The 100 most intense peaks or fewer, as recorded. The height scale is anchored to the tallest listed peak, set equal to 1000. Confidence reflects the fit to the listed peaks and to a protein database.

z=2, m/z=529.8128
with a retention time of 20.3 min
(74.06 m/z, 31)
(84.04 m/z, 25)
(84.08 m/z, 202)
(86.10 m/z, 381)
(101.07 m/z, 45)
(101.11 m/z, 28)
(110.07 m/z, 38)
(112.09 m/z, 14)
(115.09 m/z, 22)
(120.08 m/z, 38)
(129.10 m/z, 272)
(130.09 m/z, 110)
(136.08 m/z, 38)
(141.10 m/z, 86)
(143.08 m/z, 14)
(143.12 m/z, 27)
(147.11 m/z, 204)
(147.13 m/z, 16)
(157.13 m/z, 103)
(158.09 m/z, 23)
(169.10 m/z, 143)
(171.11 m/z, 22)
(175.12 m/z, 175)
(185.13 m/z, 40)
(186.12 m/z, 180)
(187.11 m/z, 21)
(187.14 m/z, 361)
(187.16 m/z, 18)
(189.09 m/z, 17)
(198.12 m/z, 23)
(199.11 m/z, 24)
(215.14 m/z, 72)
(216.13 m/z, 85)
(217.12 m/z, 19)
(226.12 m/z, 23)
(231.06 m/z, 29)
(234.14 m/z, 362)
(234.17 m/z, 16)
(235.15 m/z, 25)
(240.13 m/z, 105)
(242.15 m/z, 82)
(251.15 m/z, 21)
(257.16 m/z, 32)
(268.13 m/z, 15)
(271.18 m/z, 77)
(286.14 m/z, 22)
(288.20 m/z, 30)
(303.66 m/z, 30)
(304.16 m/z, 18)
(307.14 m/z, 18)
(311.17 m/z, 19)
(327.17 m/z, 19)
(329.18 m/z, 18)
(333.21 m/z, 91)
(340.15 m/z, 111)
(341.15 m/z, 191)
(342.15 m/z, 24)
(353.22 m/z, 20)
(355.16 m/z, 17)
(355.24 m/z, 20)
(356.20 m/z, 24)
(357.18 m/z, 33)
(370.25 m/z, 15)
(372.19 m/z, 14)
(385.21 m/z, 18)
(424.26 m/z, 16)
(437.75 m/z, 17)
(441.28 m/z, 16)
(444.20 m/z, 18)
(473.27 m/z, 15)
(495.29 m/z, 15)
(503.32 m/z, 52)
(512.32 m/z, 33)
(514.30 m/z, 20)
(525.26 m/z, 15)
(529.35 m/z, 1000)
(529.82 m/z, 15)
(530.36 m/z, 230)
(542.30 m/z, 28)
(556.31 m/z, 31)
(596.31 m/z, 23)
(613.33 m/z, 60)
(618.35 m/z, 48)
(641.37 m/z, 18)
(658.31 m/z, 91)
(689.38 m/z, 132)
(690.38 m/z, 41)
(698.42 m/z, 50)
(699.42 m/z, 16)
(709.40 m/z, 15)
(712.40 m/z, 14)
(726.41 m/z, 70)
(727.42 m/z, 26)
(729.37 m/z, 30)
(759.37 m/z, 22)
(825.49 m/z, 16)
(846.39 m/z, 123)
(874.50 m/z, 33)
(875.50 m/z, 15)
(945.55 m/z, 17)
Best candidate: LAK(cam)ADGIVSK (prob. 0.90)
Modified residues: carbamidomethylation on K3 | Molecular formula: C46H83N13O15 | Theoretical neutral mass: 1057.6132 Da | Explained intensity: 39% | Bond coverage: 9 of 9 | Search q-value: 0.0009 | Order taken from the database: none
Peak assignments:
84.08,immonium K-NH3
86.10,immonium L/I
101.11,immonium K
129.10,y1-H2O
130.09,y1-NH3
147.11,y1
157.13,a2
185.13,b2
216.13,y2-H2O
217.12,y2-NH3
234.14,y2
235.15,y2 M+1
286.14,int DGI
333.21,y3
353.22,b3-NH3
370.25,b3
372.19,int K(cam)AD
385.21,int DGIV
424.26,b4-NH3
437.75,y8++
441.28,b4
473.27,y9++
503.32,y5
529.82,precursor++
556.31,b5
596.31,b6-NH3
613.33,b6
618.35,y6
689.38,y7
698.42,a7
699.42,a7 M+1
726.41,b7
727.42,b7 M+1
825.49,b8
874.50,y8
875.50,y8 M+1
945.55,y9

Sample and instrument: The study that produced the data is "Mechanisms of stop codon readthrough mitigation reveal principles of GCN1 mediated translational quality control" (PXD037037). Species in the dataset: Caenorhabditis elegans and Homo sapiens. Digestion enzyme: trypsin. Which instrument and fragmentation? Q Exactive HF and HCD.